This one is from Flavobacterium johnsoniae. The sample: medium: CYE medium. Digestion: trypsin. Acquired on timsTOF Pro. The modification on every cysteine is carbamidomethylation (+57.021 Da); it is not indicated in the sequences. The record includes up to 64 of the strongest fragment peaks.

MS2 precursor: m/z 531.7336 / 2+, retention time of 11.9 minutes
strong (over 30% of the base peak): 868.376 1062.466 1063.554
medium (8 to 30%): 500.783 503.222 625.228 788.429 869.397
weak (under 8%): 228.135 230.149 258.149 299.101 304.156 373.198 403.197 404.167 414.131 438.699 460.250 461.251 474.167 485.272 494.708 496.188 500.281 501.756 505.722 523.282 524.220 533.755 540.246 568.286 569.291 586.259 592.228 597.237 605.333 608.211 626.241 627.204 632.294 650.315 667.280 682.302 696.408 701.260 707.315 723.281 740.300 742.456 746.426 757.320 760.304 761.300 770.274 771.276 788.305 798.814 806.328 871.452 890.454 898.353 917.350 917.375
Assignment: GHWDEYQK
Certainty: very high
Mods: none; Molecular formula: C48H63N13O15; Calculated monoisotopic mass: 1061.4567 Da; Precursor mass error: -3.8 ppm; Intensity explained: 21%; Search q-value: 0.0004; Protein: Polyphosphate kinase-2-related domain-containing protein (Fjoh_5030, A5F9T8); Protein positions: 217-224; Taxon: Flavobacterium johnsoniae; Neutral mass: 1061.453 Da
Interpreted peaks: 258.149: y2-NH3, 494.708: y7-NH3++, 496.188: b4, 503.222: y7++, 597.237: a5, 625.228: b5, 682.302: y5, 760.304: a6, 770.274: b6-H2O, 788.305: b6, 868.376: y6, 898.353: b7-H2O